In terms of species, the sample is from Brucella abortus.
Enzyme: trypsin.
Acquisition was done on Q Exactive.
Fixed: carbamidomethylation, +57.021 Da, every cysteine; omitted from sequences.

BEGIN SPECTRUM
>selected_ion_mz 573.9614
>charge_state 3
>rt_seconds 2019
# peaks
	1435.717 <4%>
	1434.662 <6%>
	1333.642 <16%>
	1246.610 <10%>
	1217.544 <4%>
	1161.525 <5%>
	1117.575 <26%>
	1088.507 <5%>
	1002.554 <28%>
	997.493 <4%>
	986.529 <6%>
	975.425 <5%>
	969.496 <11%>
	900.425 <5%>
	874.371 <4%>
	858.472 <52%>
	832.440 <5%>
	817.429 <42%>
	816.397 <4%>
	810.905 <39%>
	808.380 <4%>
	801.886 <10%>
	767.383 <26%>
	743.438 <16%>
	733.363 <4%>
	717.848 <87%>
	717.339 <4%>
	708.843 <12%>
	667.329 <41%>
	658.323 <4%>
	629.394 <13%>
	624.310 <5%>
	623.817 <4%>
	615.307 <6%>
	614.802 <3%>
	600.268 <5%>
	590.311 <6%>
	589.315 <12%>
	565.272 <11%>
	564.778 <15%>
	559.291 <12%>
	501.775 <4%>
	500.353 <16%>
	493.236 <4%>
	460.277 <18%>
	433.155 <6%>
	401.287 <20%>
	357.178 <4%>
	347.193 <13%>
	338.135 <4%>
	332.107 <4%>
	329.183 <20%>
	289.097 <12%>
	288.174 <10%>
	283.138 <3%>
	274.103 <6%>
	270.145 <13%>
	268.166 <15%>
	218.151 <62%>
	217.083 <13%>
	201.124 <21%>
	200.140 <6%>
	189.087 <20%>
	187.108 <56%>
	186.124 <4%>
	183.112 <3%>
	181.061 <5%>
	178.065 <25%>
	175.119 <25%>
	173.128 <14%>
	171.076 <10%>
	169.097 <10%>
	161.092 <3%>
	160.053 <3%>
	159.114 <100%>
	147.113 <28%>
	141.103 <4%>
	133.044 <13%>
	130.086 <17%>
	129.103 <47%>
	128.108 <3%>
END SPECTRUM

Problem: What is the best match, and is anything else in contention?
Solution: VSVTSEDGKVEEIEAK [0.99]

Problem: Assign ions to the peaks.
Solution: 147.113 = y(1), 218.151 = y(2), 347.193 = y(3), 460.277 = y(4), 589.315 = y(5), 817.429 = y(7), 1002.554 = y(9), 501.775 = y(9)^2+, 1117.575 = y(10), 559.291 = y(10)^2+, 1246.610 = y(11), 623.817 = y(11)^2+, 1333.642 = y(12), 667.329 = y(12)^2+, 717.848 = y(13)^2+, 767.383 = y(14)^2+, 810.905 = y(15)^2+, 187.108 = b(2), 129.103 = y(1)-H2O, 130.086 = y(1)-NH3, 200.140 = y(2)-H2O, 201.124 = y(2)-NH3, 329.183 = y(3)-H2O, 614.802 = y(11)-H2O^2+, 615.307 = y(11)-NH3^2+, 658.323 = y(12)-H2O^2+, 708.843 = y(13)-H2O^2+, 801.886 = y(15)-H2O^2+, 169.097 = b(2)-H2O, 268.166 = b(3)-H2O, 159.114 = a(2), 161.092 = internal TS-CO, 171.076 = internal TS-H2O, 186.124 = internal GK, 189.087 = internal TS, 217.083 = internal SE, 332.107 = internal SED, 433.155 = internal TSED
Likely co-fragmented peptide: CQDNEVLLR, charge 2, m/z 573.78; its peaks: 175.119 = y(1), 289.097 = b(2), 401.287 = y(3), 500.353 = y(4), 629.394 = y(5), 743.438 = y(6), 858.472 = y(7), 986.529 = y(8)